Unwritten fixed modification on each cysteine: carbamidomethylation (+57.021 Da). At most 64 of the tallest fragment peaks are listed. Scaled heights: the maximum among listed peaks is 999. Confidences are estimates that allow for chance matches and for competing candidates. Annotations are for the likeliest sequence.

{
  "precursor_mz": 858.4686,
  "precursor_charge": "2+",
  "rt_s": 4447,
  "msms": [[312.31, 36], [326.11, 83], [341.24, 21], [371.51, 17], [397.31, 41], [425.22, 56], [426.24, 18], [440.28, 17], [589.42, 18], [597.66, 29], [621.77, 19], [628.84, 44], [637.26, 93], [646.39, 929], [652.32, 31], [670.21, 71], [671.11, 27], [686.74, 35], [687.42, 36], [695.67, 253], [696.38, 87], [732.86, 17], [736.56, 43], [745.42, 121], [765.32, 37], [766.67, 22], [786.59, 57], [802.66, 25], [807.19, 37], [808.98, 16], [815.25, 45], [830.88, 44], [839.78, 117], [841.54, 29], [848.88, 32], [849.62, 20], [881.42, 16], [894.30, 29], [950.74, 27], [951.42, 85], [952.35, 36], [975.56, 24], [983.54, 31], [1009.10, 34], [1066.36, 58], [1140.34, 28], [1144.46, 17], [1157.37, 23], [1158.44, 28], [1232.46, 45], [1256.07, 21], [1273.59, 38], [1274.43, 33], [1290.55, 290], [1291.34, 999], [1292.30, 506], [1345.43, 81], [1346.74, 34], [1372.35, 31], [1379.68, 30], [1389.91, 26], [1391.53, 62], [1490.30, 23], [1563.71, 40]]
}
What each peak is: 670.21: y5, 807.19: y6, 894.30: y7, 951.42: y8, 1066.36: y9, 597.66: y10²⁺, 1291.34: y11, 646.39: y11²⁺, 695.67: y12²⁺, 745.42: y13²⁺, 326.11: b3, 425.22: b4, 765.32: b7, 1232.46: b11, 1345.43: b12, 1563.71: b14, 652.32: y5-H2O, 1273.59: y11-H2O, 637.26: y11-H2O²⁺, 397.31: a4, 426.24: b4 isotope, 671.11: y5 isotope, 952.35: y8 isotope, 1292.30: y11 isotope
Assignment: LLVVPQDGSHWLSMK(+6.02) (0.99)
Modifications: a heavy SILAC label on K15
Formula: C72[13C]6H124N20O21S
Calculated monoisotopic mass: 1714.9172 Da
Precursor mass error: +3.2 ppm
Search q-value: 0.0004
Precursor neutral mass: 1714.923 Da

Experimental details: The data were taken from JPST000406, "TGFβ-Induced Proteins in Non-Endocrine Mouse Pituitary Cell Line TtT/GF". Taxonomy: Mus musculus. Sample conditions: strain: TtT/GF; material: cultured cells; silac mix: vehicle (light) and SB431542 TGFβ receptor I inhibitor (heavy); fraction: fraction 15. Protease for the digest: trypsin. These spectra were measured on LTQ Orbitrap. Fragment tolerance: 0.5 m/z.